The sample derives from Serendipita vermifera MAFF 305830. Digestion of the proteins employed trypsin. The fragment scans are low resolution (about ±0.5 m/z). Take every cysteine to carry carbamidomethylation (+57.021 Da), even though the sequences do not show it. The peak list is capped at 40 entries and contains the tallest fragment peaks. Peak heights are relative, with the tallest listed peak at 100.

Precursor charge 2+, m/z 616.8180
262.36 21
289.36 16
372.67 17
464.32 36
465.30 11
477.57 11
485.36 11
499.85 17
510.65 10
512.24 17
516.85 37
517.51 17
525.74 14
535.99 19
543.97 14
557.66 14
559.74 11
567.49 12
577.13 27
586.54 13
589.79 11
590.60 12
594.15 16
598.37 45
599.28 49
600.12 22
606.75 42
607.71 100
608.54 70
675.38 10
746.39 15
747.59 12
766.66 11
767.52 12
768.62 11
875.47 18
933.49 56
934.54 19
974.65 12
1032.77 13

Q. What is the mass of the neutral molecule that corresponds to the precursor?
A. By the relation M = (m/z − 1.00728) × 2, M is 1231.621 Da.

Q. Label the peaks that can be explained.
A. {"y2": 262.36, "y4": 464.32, "y5": 577.13, "y5^2": 289.36, "y8": 933.49, "y9": 1032.77, "y9^2": 516.85, "y10^2": 567.49, "precursor-H2O^2": 607.71, "y4 M+1": 465.30, "y8 M+1": 934.54}

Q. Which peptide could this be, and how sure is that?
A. VTVNNQLSDSR
Assignment confidence: 0.98
Alternative assignments: n/a

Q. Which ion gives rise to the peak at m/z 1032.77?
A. The peak at m/z 1032.77 is y9: the last 9 residues (VNNQLSDSR), charge 1+.